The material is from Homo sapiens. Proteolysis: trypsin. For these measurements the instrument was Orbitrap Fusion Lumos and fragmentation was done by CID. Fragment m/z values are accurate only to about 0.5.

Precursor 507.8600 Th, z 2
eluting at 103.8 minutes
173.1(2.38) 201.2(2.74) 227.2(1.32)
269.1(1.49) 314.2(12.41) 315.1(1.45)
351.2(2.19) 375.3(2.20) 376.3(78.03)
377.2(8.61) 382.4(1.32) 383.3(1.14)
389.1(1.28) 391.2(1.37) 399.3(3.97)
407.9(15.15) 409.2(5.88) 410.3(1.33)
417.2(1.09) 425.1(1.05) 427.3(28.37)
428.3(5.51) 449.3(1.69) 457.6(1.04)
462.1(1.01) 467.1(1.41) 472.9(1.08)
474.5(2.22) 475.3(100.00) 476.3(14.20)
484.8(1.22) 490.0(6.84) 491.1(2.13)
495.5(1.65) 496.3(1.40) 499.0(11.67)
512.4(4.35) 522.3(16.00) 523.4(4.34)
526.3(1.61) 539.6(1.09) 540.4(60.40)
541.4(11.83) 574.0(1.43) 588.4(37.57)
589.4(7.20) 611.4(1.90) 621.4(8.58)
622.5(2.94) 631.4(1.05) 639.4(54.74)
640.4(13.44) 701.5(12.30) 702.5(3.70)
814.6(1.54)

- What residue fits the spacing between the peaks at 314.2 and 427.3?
  The separation is 113.1, consistent with leucine or isoleucine (L/I) at residue mass 113.1.

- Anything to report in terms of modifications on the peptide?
  Yes, the following: a TMT 6/10/11-plex tag on K7.

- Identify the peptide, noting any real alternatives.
  SLLLLVK[TMT6plex] (98%)

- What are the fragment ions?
  376.3,y1
475.3,y2
588.4,y3
701.5,y4
351.2,y4²⁺
407.9,y5²⁺
201.2,b2
314.2,b3
427.3,b4
540.4,b5
639.4,b6
409.2,b4-H2O
522.3,b5-H2O
621.4,b6-H2O
173.1,a2
399.3,a4
512.4,a5
499.0,precursor-H2O²⁺
377.2,y1 iso1
410.3,b4-H2O iso1
428.3,b4 iso1
476.3,y2 iso1
541.4,b5 iso1
589.4,y3 iso1
622.5,b6-H2O iso1
640.4,b6 iso1
702.5,y4 iso1